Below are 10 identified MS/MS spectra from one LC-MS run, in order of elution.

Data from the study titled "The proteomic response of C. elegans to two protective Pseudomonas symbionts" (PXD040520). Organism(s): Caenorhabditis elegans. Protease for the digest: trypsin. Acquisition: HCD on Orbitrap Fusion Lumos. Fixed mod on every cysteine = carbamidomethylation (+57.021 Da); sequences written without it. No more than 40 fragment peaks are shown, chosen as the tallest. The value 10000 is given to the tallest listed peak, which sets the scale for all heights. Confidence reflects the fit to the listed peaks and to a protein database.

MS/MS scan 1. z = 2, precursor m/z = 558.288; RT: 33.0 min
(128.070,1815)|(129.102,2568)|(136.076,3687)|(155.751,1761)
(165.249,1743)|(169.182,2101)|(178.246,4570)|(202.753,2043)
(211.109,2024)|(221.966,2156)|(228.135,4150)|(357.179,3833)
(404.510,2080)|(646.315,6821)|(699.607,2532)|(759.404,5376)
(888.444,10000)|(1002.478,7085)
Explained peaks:
646.315: y(6)
759.404: y(7)
888.444: y(8)
1002.478: y(9)
228.135: b(2)
357.179: b(3)
129.102: y(1)-H2O
211.109: b(2)-NH3
Ranked matches:
1. INEINQAADK - highly likely
Modified residues: none; Theoretical neutral mass: 1114.5619 Da; Source protein: Spectrin alpha chain (spc-1, Q21408)

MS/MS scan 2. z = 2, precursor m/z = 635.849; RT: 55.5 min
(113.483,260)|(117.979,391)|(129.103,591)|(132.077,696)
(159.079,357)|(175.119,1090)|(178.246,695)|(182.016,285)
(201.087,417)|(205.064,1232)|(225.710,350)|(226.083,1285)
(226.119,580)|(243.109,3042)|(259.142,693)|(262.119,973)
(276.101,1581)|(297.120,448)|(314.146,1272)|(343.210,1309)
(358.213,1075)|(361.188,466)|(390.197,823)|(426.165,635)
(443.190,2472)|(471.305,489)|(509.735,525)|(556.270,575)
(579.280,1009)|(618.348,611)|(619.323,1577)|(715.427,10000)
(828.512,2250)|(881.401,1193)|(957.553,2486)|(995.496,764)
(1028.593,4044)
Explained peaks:
175.119: y(1)
343.210: y(3)
471.305: y(4)
715.427: y(6)
358.213: y(6)++
828.512: y(7)
957.553: y(8)
1028.593: y(9)
243.109: b(2)
314.146: b(3)
443.190: b(4)
556.270: b(5)
226.083: b(2)-NH3
297.120: b(3)-NH3
426.165: b(4)-NH3
201.087: int. AE
Ranked matches:
1. NQAEIPFKPAR - almost certain
Modified residues: none; Theoretical neutral mass: 1269.6830 Da; Source protein: Cytoplasmic aconitate hydratase (aco-1, Q23500)

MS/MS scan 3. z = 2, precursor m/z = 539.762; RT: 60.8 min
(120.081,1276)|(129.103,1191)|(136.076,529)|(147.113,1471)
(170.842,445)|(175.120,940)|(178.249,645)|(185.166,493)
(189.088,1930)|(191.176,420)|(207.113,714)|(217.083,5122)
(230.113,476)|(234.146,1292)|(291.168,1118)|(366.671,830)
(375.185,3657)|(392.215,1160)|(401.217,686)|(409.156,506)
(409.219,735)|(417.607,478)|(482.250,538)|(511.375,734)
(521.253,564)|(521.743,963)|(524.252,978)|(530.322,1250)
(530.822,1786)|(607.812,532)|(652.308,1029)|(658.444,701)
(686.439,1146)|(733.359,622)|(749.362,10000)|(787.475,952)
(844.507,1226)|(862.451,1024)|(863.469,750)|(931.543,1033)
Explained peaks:
175.120: y(1)
409.219: y(3)
524.252: y(4)
652.308: y(5)
749.362: y(6)
375.185: y(6)++
862.451: y(7)
217.083: b(2)
366.671: y(6)-NH3++
189.088: a(2)
120.081: imm F
Ranked matches:
1. SEIPQDSFR - almost certain
Modified residues: none; Theoretical neutral mass: 1077.5091 Da; Source protein: 5'-3' exoribonuclease 1 (xrn-1, Q9BHK7)

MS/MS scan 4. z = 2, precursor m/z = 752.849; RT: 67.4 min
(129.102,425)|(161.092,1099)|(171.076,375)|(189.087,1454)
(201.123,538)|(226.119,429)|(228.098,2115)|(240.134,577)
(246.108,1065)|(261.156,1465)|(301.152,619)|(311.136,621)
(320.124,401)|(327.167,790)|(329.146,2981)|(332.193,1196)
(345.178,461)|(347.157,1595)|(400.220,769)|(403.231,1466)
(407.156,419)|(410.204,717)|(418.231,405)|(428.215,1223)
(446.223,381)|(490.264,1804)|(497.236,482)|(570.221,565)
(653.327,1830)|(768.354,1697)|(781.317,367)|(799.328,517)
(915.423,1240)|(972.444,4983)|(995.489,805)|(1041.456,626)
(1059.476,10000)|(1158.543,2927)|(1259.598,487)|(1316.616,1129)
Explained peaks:
261.156: y(2)
332.193: y(3)
403.231: y(4)
490.264: y(5)
653.327: y(6)
768.354: y(7)
915.423: y(8)
972.444: y(9)
1059.476: y(10)
1158.543: y(11)
1259.598: y(12)
1316.616: y(13)
189.087: b(2)
246.108: b(3)
347.157: b(4)
446.223: b(5)
129.102: y(1)-H2O
1041.456: y(10)-H2O
171.076: b(2)-H2O
228.098: b(3)-H2O
329.146: b(4)-H2O
428.215: b(5)-H2O
161.092: a(2)
418.231: a(5)
201.123: int. TV
320.124: int. GFD
345.178: int. SGTV
407.156: int. SGFD
Ranked matches:
1. TSGTVSGFDYSAANK - almost certain
Modified residues: none; Theoretical neutral mass: 1503.6842 Da; Source protein: Cytochrome c 2.1 (cyc-2.1, P19974)

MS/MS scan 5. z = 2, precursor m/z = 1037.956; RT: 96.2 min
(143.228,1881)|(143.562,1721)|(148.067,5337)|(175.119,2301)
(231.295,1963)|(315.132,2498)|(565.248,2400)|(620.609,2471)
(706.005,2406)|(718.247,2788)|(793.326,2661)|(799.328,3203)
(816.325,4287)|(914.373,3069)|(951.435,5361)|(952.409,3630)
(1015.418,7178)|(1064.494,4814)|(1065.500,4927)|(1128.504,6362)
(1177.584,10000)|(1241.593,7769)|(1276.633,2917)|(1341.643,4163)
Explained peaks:
175.119: y(1)
565.248: y(4)
914.373: y(7)
1015.418: y(8)
1128.504: y(9)
1241.593: y(10)
1177.584: y(10)-CH4SO
718.247: b(6)-NH3
816.325: b(7)-H2O
Ranked matches:
1. TDM[Oxidation]ENQVIITDYAQM[Oxidation]DR - highly likely
Modified residues: oxidation on M3 and oxidation on M15; Theoretical neutral mass: 2073.8983 Da; Source protein: T-complex protein 1 subunit delta (cct-4, P47208)

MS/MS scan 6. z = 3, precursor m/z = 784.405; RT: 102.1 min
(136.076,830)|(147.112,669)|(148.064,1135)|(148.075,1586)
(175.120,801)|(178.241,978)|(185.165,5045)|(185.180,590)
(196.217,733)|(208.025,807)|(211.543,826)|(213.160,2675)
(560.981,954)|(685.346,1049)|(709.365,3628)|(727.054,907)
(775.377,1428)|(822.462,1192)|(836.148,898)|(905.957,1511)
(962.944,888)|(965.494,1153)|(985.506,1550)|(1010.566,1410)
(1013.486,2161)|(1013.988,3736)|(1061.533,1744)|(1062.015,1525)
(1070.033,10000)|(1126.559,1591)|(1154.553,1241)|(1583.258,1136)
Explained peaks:
175.120: y(1)
709.365: y(6)
822.462: y(7)
985.506: y(8)
962.944: y(17)++
1013.486: y(18)++
1070.033: y(19)++
1126.559: y(20)++
213.160: b(2)
1010.566: b(9)
1061.533: y(19)-NH3++
905.957: b(17)-NH3++
185.165: a(2)
136.076: imm Y
1013.988: y(18)++ iso1
Ranked matches:
1. VILTDRPNTPGSDYINASYVR - highly likely
Modified residues: none; Theoretical neutral mass: 2350.1917 Da; Source protein: Tyrosine-protein phosphatase non-receptor type ptp-2 (ptp-2, G5EC24)

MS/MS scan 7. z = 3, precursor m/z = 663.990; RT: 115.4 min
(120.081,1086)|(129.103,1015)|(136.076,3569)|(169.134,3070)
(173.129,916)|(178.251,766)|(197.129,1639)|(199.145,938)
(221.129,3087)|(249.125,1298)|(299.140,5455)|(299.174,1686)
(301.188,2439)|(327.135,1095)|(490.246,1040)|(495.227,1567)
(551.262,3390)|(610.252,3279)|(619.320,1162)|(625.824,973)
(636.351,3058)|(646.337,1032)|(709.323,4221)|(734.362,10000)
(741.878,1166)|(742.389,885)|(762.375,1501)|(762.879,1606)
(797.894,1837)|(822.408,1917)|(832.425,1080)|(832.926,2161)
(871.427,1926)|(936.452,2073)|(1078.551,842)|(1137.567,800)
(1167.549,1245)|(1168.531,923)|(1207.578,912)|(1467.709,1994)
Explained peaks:
1137.567: y(10)
625.824: y(11)++
762.375: y(14)++
797.894: y(15)++
871.427: y(16)++
249.125: b(2)
129.103: y(1)-H2O
936.452: y(17)-NH3++
1168.531: b(11)-H2O
221.129: a(2)
120.081: imm F
762.879: y(14)++ iso1
Ranked matches:
1. TFFATGDIGEFREDGSLK - highly likely
Modified residues: none; Theoretical neutral mass: 1988.9480 Da; Source protein: long-chain-fatty-acid--CoA ligase (acs-17, A0A4V0ING4)

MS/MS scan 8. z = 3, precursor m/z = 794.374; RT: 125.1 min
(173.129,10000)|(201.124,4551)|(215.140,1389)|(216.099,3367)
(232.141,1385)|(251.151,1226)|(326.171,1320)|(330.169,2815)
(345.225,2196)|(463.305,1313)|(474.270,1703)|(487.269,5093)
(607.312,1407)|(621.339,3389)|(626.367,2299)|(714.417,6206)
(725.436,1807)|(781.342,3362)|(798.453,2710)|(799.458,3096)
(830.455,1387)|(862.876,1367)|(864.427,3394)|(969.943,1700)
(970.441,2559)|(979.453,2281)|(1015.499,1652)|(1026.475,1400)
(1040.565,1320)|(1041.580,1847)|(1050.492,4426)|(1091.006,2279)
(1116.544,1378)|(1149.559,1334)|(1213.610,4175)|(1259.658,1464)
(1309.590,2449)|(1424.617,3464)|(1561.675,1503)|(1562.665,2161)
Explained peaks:
232.141: y(2)
345.225: y(3)
474.270: y(4)
621.339: y(5)
864.427: y(7)
979.453: y(8)
1050.492: y(9)
1149.559: y(10)
1309.590: y(11)
1424.617: y(12)
1561.675: y(13)
781.342: y(13)++
862.876: y(14)++
969.943: y(16)++
1026.475: y(17)++
1091.006: y(18)++
201.124: b(2)
330.169: b(3)
173.129: a(2)
215.140: int. LT
970.441: y(16)++ iso1
Ranked matches:
1. SLELTLYHDCVADNEFEIGR - almost certain
Modified residues: only the fixed ones; Theoretical neutral mass: 2380.1005 Da; Source protein: Proteasome subunit beta (pbs-7, P90868)

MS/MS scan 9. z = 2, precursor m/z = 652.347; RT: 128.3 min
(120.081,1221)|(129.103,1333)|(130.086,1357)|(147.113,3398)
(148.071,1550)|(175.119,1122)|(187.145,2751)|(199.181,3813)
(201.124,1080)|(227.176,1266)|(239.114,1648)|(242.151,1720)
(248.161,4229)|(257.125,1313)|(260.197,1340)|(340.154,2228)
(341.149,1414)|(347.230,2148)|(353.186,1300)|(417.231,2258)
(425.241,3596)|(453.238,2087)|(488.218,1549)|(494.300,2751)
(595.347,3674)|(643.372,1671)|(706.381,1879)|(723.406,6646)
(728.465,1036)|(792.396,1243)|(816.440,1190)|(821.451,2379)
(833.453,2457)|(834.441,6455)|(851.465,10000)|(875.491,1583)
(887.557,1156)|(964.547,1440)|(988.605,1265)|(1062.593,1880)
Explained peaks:
147.113: y(1)
248.161: y(2)
347.230: y(3)
494.300: y(4)
595.347: y(5)
723.406: y(6)
851.465: y(7)
964.547: y(8)
340.154: b(3)
453.238: b(4)
129.103: y(1)-H2O
130.086: y(1)-NH3
706.381: y(6)-NH3
833.453: y(7)-H2O
834.441: y(7)-NH3
417.231: y(7)-H2O++
792.396: b(7)-H2O
425.241: a(4)
199.181: int. LI-CO
201.124: int. VT
227.176: int. LI
242.151: int. IQ
257.125: int. QQ
120.081: imm F
Ranked matches:
1. [Gln->pyro-Glu]-QDLIQQTFVTK - almost certain
Modified residues: cyclisation to pyroglutamate on the N-terminus; Theoretical neutral mass: 1302.6820 Da; Source protein: ATP synthase-coupling factor 6, mitochondrial (atp-4, O16517)

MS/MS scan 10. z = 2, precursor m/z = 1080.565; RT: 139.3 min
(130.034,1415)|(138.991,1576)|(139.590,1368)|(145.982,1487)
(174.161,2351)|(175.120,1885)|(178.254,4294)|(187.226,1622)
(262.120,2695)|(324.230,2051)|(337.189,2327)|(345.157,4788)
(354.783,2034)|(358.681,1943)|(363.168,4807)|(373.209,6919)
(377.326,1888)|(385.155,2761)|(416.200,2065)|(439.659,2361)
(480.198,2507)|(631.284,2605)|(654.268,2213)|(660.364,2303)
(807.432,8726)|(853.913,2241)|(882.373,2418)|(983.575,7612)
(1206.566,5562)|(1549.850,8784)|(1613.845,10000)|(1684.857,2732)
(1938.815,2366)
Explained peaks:
373.209: y(3)
660.364: y(6)
983.575: y(9)
1613.845: y(15)
807.432: y(15)++
1684.857: y(16)
262.120: b(2)
363.168: b(3)
1549.850: y(15)-CH4SO
345.157: b(3)-H2O
324.230: int. PLL
Ranked matches:
1. FNTIAPGLM[Oxidation]DTPLLSSLPEK - highly likely
Modified residues: oxidation on M9; Theoretical neutral mass: 2159.1184 Da; Source protein: 3-hydroxyacyl-CoA dehydrogenase type-2 (ard-1, Q19102)